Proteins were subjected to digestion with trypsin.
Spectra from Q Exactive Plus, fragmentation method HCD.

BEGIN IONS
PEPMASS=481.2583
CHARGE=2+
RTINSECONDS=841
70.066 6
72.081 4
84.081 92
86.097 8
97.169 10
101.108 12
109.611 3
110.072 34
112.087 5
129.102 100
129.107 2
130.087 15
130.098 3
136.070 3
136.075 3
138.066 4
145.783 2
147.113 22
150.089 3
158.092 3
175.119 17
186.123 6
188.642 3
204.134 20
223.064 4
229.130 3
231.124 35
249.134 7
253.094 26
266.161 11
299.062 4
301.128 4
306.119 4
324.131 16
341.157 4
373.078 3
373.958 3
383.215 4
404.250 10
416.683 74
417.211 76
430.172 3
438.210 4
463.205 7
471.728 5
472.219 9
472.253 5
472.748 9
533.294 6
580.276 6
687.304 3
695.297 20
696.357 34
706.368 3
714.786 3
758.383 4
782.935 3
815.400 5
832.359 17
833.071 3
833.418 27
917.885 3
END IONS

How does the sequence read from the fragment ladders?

The precursor, m/z 481.2583 with charge state 2+, has neutral mass 960.502 Da.

y ions, from the C-terminus, starting at water plus a proton (19.018):
y1 147.113: +128.095 = K
y2 204.134: +57.021 = G
y4 404.250: +200.116 = possibly L/I + S, or T + V (order not shown)
y5 533.294: +129.044 = E
y6 696.357: +163.063 = Y
y7 833.418: +137.061 = H
From the final y ion to the whole peptide (MH+): 128.09 = K

The b series is read from the N-terminus and starts from a proton (1.007):
b2 266.161: +265.154 = possibly H + K (order not shown)
b? 758.383: +492.222 = an unresolved gap
b? 815.400: +57.017 = G
From the last b ion to the whole peptide (MH+, less water): 128.10 = K

These singly charged ions give only part of the sequence: KHYE{200.116}GK.

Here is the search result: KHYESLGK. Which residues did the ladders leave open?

200.116 = SL (calculated 200.116)
Calculated mass 960.503 Da; observed 960.502 Da.

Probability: 0.99
Interpreted peaks:
imm K-NH3	84.081
imm L/I	86.097
a1	101.108
imm H	110.072
y1-H2O	129.102
y1-NH3	130.087
imm Y	136.075
y1	147.113
y2-H2O	186.123
y2	204.134
b2-NH3	249.134
b2	266.161
y4	404.250
y7++	417.211
internal HYE	430.172
precursor-H2O++	472.253
precursor-NH3++	472.748
y5	533.294
y6	696.357
b6	758.383
b7	815.400
y7	833.418